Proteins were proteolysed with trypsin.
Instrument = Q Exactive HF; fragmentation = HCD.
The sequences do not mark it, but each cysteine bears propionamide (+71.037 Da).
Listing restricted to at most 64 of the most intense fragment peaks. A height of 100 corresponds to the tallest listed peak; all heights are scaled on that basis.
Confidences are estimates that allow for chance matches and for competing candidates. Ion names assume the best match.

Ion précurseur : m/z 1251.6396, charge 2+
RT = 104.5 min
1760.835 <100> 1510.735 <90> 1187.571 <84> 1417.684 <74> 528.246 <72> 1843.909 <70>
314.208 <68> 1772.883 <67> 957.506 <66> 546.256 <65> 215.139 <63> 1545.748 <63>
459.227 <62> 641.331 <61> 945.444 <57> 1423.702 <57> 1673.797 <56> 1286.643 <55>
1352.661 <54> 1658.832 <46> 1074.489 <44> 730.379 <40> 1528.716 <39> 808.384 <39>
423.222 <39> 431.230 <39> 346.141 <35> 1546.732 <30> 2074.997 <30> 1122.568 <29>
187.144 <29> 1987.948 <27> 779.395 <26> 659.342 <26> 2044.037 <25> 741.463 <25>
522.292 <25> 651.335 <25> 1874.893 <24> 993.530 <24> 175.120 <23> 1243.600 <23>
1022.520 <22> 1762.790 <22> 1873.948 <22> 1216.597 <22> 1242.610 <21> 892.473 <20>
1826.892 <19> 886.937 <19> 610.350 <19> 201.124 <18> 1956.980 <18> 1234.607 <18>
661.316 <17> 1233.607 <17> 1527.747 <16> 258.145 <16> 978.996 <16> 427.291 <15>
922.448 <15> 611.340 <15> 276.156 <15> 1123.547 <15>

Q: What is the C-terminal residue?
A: Lysine, symbol K.

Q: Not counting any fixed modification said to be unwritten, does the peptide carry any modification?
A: Yes. What should be reported: cyclisation to pyroglutamate on the N-terminus.

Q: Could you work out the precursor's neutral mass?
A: Applying (m/z − 1.00728) × 2 yields 2501.265 Da.

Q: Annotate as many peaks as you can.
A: 276.16 y2+, 661.32 y5+, 808.38 y6+, 945.44 y7+, 1074.49 y8+, 1187.57 y9+, 1286.64 y10+, 1417.68 y11+, 1545.75 y12+, 1658.83 y13+, 1772.88 y14+, 886.94 y14++, 1843.91 y15+, 922.45 y15++, 1956.98 y16+, 979.00 y16++, 2044.04 y17+, 1022.52 y17++, 346.14 b3+, 459.23 b4+, 546.26 b5+, 659.34 b6+, 730.38 b7+, 957.51 b9+, 1216.60 b11+, 258.15 y2-H2O+, 1527.75 y12-H2O+, 1528.72 y12-NH3+, 1826.89 y15-NH3+, 528.25 b5-H2O+, 641.33 b6-H2O+, 431.23 a4+, 1242.61 prec-H2O++, 201.12 int(LS), 314.21 int(LSL)

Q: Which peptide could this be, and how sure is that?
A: [Gln->pyro-Glu]-QYALSLANLQMVLEHFQQEEK
Chance of being right: 0.90

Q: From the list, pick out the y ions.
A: y2, y5, y6, y7, y8, y9, y10, y11, y12, y13, y14, y15, y16 and y17.